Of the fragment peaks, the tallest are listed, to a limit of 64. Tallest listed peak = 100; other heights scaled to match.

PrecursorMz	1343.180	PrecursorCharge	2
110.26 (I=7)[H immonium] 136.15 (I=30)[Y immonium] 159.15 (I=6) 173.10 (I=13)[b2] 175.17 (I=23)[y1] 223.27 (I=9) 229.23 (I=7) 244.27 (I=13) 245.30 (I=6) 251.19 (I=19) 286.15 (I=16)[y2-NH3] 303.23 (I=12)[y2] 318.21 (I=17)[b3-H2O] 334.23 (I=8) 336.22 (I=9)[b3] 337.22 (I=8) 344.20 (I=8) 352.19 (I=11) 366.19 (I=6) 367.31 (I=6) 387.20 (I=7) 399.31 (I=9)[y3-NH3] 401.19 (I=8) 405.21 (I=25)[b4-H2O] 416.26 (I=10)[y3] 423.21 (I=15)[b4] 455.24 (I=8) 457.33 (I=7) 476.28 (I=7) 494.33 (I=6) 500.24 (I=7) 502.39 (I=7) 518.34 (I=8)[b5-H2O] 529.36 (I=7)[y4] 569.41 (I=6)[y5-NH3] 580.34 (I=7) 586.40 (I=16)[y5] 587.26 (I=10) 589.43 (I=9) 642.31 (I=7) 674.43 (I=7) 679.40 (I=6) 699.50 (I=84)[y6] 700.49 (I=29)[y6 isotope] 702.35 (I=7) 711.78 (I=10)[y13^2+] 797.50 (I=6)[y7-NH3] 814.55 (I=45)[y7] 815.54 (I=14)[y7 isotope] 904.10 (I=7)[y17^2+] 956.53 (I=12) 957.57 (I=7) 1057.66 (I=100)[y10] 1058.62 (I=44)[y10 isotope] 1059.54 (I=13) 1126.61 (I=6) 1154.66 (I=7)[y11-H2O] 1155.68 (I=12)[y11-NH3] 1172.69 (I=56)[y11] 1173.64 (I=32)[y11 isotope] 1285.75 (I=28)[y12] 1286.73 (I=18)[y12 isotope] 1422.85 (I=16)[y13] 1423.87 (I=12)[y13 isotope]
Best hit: ATYSINNDGITLHLN[Deamidated]GADDLGLIQR, 0.95
Elemental formula: C115H185N33O41; Intensity explained: 75%; Bond coverage: 15 of 24; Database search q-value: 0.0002; Protein: Peptidase B (pepB, P58473); Protein's organism: Escherichia coli; Neutral mass: 2684.345 Da

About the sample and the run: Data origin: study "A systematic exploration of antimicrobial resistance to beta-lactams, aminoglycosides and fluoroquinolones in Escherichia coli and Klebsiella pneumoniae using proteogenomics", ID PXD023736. Taxonomy: Escherichia coli. Clinical Escherichia coli and Klebsiella pneumoniae isolates were profiled by whole genome sequencing, broth microdilution susceptibility testing and shotgun proteomics to see which antimicrobial resistance proteins can be detected by LC-MS/MS and explain resistance to beta-lactams, aminoglycosides and fluoroquinolones. Protein abundances, including porins, were compared between resistant and susceptible isolates. Peptides were produced with trypsin as the protease. The instrument in this experiment was Orbitrap Fusion Lumos; ions were fragmented by HCD. Fragments were measured at unit resolution, so match them within 0.5 m/z.